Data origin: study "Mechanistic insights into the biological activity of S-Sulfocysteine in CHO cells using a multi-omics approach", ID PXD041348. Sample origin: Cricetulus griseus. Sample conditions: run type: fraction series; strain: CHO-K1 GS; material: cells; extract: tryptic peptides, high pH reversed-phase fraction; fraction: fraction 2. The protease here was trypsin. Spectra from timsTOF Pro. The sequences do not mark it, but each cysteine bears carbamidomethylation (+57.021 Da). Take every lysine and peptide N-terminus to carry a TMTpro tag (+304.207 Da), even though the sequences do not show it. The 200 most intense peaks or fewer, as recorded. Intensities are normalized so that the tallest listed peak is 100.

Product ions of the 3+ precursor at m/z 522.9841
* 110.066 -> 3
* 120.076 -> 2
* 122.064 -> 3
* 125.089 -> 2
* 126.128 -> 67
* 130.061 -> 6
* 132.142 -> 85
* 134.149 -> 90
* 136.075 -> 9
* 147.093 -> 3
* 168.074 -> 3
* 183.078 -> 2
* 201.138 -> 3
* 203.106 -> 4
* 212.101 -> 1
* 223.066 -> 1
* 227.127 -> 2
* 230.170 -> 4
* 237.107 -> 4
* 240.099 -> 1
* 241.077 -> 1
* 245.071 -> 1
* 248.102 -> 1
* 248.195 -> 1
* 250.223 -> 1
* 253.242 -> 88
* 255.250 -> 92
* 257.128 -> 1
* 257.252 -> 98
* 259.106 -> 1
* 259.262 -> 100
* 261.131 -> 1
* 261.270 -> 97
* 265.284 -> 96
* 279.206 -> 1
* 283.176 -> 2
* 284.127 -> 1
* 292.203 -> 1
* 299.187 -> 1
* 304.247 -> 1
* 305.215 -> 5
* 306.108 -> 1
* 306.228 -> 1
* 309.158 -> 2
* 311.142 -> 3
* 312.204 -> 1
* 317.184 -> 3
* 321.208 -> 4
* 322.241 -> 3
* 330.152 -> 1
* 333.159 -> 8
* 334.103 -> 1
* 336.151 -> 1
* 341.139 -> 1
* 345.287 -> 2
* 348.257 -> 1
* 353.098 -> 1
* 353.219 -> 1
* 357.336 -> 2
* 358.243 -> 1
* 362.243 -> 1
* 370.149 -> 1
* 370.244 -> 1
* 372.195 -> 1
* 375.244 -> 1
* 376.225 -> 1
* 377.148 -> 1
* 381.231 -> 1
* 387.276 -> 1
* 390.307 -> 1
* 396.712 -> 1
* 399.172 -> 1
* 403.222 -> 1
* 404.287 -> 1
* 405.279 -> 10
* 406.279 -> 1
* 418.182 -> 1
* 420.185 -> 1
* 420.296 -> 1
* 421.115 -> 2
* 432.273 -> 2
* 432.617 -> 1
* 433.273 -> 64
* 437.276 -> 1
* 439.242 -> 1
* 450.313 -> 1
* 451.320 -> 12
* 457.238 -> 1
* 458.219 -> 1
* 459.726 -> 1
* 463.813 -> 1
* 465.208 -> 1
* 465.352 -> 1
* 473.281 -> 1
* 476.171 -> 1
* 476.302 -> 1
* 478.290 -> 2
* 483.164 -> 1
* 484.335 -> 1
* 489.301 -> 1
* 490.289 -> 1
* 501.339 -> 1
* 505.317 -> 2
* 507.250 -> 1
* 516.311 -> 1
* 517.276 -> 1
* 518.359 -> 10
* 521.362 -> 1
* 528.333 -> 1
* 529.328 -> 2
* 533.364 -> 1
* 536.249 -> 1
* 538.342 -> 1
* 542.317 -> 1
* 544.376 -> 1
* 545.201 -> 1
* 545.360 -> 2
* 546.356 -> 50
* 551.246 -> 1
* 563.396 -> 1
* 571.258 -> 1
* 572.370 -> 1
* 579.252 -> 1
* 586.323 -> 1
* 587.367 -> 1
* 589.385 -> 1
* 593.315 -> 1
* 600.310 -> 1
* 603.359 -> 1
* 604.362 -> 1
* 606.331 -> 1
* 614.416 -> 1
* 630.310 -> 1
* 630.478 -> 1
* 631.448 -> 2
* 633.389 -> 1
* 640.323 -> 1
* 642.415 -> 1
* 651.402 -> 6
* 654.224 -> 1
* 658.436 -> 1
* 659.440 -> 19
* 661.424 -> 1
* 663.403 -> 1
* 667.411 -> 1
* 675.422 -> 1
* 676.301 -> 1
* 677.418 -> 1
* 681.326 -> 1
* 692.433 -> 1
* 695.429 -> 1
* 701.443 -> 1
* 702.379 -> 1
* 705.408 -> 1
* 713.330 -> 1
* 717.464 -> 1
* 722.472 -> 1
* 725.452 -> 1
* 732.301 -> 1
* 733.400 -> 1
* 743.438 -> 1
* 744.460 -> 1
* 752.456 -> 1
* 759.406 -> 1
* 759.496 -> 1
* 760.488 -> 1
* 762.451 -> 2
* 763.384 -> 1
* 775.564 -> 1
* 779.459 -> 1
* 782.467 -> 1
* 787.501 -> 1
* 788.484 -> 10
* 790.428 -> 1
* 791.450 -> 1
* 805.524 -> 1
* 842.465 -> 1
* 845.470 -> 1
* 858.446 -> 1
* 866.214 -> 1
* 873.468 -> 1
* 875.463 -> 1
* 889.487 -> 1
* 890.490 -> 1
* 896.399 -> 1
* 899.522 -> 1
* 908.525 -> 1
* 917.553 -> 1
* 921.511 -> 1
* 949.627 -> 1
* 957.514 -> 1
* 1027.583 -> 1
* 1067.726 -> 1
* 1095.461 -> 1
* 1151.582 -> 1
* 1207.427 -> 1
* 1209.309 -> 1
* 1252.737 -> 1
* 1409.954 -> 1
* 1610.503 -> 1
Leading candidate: QLLEQEAK
Confidence in the match: confident
Formula: C57[13C]14H121N13[15N]4O21 | Cleavages seen: 6 of 7 | Order taken from the database: E6-A7
Peak labels: reporter (134.149) | reporter (132.142) | reporter (126.128) | b1+ (433.273) | b2+ (546.356) | b3+ (659.440) | y1+ (451.320) | a2+ (518.359) | b4+ (788.484) | a1+ (405.279) | y3+ (651.402) | whole tag (305.215) | a3+ (631.448) | b2-NH3+ (529.328) | y3-H2O+ (633.389) | a4+ (760.488) | y4+ (779.459) | a1+ M+1 (406.279) | y4-H2O++ (381.231) | b5-NH3+ (899.522) | b3-NH3+ (642.415) | b6-H2O+ (1027.583)